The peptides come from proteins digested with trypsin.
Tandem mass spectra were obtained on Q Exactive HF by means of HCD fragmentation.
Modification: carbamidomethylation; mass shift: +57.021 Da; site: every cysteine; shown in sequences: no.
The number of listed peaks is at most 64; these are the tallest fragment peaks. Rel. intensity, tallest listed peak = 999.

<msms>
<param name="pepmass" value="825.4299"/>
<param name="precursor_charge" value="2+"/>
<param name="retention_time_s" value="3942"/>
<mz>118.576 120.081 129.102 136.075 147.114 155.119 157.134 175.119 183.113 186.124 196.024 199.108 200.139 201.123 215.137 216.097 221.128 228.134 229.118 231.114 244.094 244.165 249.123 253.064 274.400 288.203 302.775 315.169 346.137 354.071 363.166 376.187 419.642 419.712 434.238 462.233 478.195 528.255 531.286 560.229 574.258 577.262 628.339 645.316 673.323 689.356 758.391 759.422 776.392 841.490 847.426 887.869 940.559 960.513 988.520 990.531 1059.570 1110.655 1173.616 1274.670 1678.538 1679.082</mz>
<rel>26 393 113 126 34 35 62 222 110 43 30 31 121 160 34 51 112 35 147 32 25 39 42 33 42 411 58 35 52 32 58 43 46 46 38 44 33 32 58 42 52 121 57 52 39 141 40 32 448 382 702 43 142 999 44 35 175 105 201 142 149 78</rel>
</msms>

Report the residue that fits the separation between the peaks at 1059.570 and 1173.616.
The gap amounts to 114.046; the matching residue is asparagine (N) at residue mass 114.043.

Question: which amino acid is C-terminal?
R = arginine.

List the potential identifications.
IDFTNVLASGTQDIR
Conf.: almost certain

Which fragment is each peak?
* 120.081 = Imm-F
* 175.119 = y1
* 201.123 = a2
* 216.097 = internal-TN
* 221.128 = internal-FT-CO
* 229.118 = b2
* 231.114 = internal-FT-H2O
* 244.094 = internal-QD
* 249.123 = internal-FT
* 288.203 = y2
* 315.169 = internal-TNV
* 363.166 = internal-FTN
* 376.187 = b3
* 462.233 = internal-FTNV
* 478.195 = internal-DFTN
* 531.286 = y4
* 574.258 = b5-NH3
* 673.323 = b6-NH3
* 689.356 = y6
* 776.392 = y7
* 847.426 = y8
* 960.513 = y9
* 1059.570 = y10
* 1173.616 = y11
* 1274.670 = y12